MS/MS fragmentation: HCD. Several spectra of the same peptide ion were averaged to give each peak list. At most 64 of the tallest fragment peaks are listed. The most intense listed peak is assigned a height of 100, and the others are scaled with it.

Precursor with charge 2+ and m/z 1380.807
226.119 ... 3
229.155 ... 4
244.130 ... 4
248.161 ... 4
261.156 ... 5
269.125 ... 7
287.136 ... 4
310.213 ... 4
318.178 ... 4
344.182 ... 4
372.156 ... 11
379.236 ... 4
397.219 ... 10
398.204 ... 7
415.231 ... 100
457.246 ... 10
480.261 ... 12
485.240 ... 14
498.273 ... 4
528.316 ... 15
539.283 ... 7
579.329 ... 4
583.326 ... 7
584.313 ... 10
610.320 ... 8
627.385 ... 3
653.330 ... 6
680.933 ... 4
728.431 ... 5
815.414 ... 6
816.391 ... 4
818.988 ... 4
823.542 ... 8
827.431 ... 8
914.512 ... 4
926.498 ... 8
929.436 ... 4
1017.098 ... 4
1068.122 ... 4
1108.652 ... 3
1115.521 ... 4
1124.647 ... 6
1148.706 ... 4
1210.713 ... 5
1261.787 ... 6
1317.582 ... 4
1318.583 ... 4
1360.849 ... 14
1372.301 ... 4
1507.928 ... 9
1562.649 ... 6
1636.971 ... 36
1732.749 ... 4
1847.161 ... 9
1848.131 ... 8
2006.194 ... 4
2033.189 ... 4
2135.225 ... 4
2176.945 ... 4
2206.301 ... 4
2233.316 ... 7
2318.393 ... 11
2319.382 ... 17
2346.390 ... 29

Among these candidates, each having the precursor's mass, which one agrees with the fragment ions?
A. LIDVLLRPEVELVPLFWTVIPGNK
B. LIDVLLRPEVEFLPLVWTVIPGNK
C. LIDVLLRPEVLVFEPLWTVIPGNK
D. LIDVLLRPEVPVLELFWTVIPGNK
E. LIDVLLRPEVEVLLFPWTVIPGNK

Best fit: C
Matched b and y ions stand at 14 for A, 14 for B, 20 for C, 14 for D and 14 for E.

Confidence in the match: confident, 99%
Peaks accounted for: y4 at 415.231; b14 at 1636.971; b20 at 2346.390; a20 isotope at 2319.382; y5 at 528.316; b12 at 1360.849; a20 at 2318.393; y4-H2O at 397.219; b13 at 1507.928; b7 at 823.542; b19 at 2233.316; internal PGN at 269.125; y4-NH3 at 398.204; y10 at 1124.647; b11 at 1261.787; y7 at 728.431; y2 at 261.156; b14²⁺ at 818.988; b17 at 2033.189; y2-NH3 at 244.130; b12²⁺ at 680.933; internal VIP at 310.213; b10 at 1148.706; internal PLWT at 498.273; y3 at 318.178; b17²⁺ at 1017.098; parent-NH3²⁺ at 1372.301; y8 at 914.512; y6 at 627.385; b19-NH3²⁺ at 1108.652